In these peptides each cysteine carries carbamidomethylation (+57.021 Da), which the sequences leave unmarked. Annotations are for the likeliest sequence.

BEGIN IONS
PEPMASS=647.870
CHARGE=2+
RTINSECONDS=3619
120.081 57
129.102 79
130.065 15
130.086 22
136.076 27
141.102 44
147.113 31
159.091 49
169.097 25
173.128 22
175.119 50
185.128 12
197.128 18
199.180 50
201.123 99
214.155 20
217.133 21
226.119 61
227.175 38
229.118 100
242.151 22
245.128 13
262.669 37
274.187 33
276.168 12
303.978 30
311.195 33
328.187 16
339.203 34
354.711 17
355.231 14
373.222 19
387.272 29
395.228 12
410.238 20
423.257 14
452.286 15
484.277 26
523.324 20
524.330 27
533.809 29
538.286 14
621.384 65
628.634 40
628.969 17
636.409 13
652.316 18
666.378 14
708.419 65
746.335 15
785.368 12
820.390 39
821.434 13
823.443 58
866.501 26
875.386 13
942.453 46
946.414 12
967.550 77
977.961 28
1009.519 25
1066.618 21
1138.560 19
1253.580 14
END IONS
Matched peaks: [(129.102, "y1-H2O"), (130.086, "y1-NH3"), (136.076, "immonium Y"), (147.113, "y1"), (201.123, "a2"), (229.118, "b2"), (328.187, "b3"), (423.257, "y3"), (484.277, "y8^2"), (533.809, "y9^2"), (538.286, "y4"), (666.378, "y5"), (866.501, "y7"), (967.550, "y8"), (1066.618, "y9")]
Leading candidate: DLVTSLKDYIK
Probability: 99%
Alternatives: none
PTMs: none
Molecular formula: C59H99N13O19
Theoretical neutral mass: 1293.7180 Da
Source protein: Prolyl 4-hydroxylase subunit alpha-1 (P4HA1, P13674)
Precursor neutral mass: 1293.725 Da

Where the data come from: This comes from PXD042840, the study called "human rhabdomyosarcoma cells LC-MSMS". Derived from Homo sapiens. Sample conditions: strain: RD cell line; EV-A71 strain H; material: cells; medium: DMEM with 2% FBS; treatment: EV-A71 infection + Pien Tze Huang; dose: 20 µg/mL Pien Tze Huang; MOI 0.01; time: 24 h. Protease for the digest: trypsin. Data were collected with HCD fragmentation on Q Exactive HF.